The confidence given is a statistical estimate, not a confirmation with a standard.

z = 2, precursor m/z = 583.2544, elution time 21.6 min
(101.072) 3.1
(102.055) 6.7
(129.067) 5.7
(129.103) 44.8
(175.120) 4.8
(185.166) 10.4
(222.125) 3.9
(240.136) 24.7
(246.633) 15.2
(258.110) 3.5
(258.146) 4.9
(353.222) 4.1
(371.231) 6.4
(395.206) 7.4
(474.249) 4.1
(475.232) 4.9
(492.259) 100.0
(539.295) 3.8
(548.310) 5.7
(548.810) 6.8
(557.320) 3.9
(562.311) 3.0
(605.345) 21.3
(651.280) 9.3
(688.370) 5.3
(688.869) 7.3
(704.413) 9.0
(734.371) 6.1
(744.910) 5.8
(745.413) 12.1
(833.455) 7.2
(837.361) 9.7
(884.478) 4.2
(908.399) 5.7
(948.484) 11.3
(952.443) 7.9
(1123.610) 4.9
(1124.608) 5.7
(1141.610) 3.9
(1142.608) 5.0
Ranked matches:
  GAEAWSEEMR: 0.85
Modifications: none
Intensity explained: 12%
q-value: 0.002
Measured neutral mass: 1164.494 Da
Fragment annotation: 101.07 [a2], 102.06 [imm E], 129.07 [b2], 175.12 [y1], 258.11 [b3], 651.28 [y5], 837.36 [y6], 908.40 [y7]

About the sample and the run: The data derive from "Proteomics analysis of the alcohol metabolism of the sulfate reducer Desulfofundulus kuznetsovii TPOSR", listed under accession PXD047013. Organism(s): Desulfofundulus sp. TPOSR. Conditions of this sample: strain: TPOSR (DSM 110707); genome: GCF_011393055.1; material: cells; treatment: methanol (20 mM) as electron donor; time: mid-exponential phase. The digestion used trypsin. Instrument and fragmentation method: Orbitrap Exploris 480, HCD.